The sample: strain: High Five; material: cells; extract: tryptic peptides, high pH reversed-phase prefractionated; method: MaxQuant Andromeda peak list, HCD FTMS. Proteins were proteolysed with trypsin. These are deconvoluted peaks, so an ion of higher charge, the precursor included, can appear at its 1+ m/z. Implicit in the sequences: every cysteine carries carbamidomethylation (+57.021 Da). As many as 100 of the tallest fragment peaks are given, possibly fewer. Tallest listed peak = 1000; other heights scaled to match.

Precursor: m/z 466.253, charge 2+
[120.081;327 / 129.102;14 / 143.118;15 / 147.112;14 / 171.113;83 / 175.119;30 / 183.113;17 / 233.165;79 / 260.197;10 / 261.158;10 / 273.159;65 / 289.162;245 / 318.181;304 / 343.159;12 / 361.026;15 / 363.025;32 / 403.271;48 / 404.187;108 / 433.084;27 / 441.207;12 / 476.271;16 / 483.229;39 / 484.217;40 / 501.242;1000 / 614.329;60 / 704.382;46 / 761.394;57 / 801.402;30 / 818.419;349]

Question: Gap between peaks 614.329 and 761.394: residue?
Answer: Gap: 147.065 | Match: phenylalanine (F) | Residue mass: 147.068

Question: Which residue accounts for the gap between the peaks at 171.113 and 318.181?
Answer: For a gap of 147.068, the match is phenylalanine (F), with residue mass 147.068.

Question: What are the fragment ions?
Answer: imm F 120.081, a2 143.118, b2 171.113, y1 175.119, internal-FI-CO 233.165, internal-FI 261.158, y3 289.162, b3 318.181, y4 404.187, y5-NH3 484.217, y5 501.242, y6 614.329, y7 761.394, y8 818.419

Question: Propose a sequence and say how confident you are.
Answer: IGFIPN(deam)GGR, 99%

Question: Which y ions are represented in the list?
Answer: y1, y3, y4, y5, y6, y7 and y8.

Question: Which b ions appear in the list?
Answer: b2 and b3.